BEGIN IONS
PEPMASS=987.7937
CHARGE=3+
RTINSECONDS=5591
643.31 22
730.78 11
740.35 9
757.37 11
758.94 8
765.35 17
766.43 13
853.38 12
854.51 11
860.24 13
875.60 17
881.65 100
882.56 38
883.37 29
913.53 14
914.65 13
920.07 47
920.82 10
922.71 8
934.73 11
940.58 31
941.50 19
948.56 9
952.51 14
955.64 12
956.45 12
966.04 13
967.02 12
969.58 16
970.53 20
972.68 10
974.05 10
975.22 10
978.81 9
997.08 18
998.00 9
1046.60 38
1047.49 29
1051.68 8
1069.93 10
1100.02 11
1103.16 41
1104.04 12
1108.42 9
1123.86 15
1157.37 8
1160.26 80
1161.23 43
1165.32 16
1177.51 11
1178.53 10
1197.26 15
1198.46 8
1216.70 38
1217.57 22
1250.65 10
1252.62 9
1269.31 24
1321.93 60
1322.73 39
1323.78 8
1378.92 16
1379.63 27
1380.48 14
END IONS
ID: GFDPLLNLVLDGTM[Oxidation]EYMRDPDDQYK (confidence 60%); or GFDPLLNLVLDGTMEYM[Oxidation]RDPDDQYK (confidence 40%)
Localization is not certain.
Source protein: U6 snRNA-associated Sm-like protein LSm7 (Lsm7, Q9CQQ8); Residues: 39-63; Protein's organism: Mus musculus; Measured neutral mass: 2960.359 Da
Labelled peaks (best match): 643.31: b6, 740.35: b7-NH3, 757.37: b7, 765.35: y6, 881.65: y22^3, 920.07: y23^3, 940.58: y15^2, 952.51: b9-NH3, 969.58: b9, 997.08: y16^2, 1046.60: y17^2, 1103.16: y18^2, 1160.26: y19^2, 1216.70: y20^2, 1321.93: y22^2

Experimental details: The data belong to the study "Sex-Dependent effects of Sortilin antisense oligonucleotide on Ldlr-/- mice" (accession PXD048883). The biological material was derived from Mus musculus. Conditions of this sample: material: aortic arch; genotype: Ldlr knockout; medium: high-fat diet; time: 15 weeks of treatment; treatment: control antisense oligonucleotide (ASO-CT). The sample was digested using trypsin. Mass spectrometer Orbitrap Fusion Lumos, fragmentation CID. Fragments were measured at unit resolution, so match them within 0.5 m/z.